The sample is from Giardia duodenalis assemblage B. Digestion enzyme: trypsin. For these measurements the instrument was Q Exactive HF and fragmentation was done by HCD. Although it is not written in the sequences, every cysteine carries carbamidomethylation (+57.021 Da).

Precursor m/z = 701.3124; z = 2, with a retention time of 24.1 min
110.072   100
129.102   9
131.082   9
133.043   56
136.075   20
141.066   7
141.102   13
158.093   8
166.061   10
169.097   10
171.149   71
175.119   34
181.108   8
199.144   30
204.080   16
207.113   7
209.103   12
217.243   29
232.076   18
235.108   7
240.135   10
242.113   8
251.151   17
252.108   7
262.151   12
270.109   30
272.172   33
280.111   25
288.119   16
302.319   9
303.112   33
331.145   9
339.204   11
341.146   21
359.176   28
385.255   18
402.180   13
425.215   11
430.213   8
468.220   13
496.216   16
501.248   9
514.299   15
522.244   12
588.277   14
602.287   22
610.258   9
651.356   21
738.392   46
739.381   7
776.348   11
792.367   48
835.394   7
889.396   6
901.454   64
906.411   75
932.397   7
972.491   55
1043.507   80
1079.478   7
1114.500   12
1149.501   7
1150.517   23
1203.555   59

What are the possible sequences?
[Acetyl]-SGTAHNGFYYSR [near certain]

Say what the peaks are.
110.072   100 [H immonium]
129.102   9 [unknown]
131.082   9 [unknown]
133.043   56 [unknown]
136.075   20 [Y immonium]
141.066   7 [unknown]
141.102   13 [unknown]
158.093   8 [y1-NH3]
166.061   10 [unknown]
169.097   10 [unknown]
171.149   71 [unknown]
175.119   34 [y1]
181.108   8 [unknown]
199.144   30 [unknown]
204.080   16 [unknown]
207.113   7 [unknown]
209.103   12 [unknown]
217.243   29 [unknown]
232.076   18 [unknown]
235.108   7 [unknown]
240.135   10 [unknown]
242.113   8 [unknown]
251.151   17 [unknown]
252.108   7 [unknown]
262.151   12 [y2]
270.109   30 [b3-H2O]
272.172   33 [unknown]
280.111   25 [unknown]
288.119   16 [b3]
302.319   9 [unknown]
303.112   33 [unknown]
331.145   9 [unknown]
339.204   11 [unknown]
341.146   21 [b4-H2O]
359.176   28 [unknown]
385.255   18 [unknown]
402.180   13 [unknown]
425.215   11 [y3]
430.213   8 [unknown]
468.220   13 [a5]
496.216   16 [b5]
501.248   9 [unknown]
514.299   15 [unknown]
522.244   12 [y8 2+]
588.277   14 [y4]
602.287   22 [unknown]
610.258   9 [b6]
651.356   21 [unknown]
738.392   46 [unknown]
739.381   7 [unknown]
776.348   11 [unknown]
792.367   48 [y6]
835.394   7 [unknown]
889.396   6 [unknown]
901.454   64 [unknown]
906.411   75 [y7]
932.397   7 [unknown]
972.491   55 [unknown]
1043.507   80 [unknown]
1079.478   7 [unknown]
1114.500   12 [y9]
1149.501   7 [unknown]
1150.517   23 [unknown]
1203.555   59 [unknown]
Likely co-fragmented peptide: VVCAAYSHELPR (2+, m/z 701.35): b2 = 199.144 | y2 = 272.172 | b3 = 359.176 | y3 = 385.255 | b4 = 430.213 | b5 = 501.248 | y4 = 514.299 | y5 = 651.356 | y6 = 738.392 | y7 = 901.454 | y8 = 972.491 | y10 = 1203.555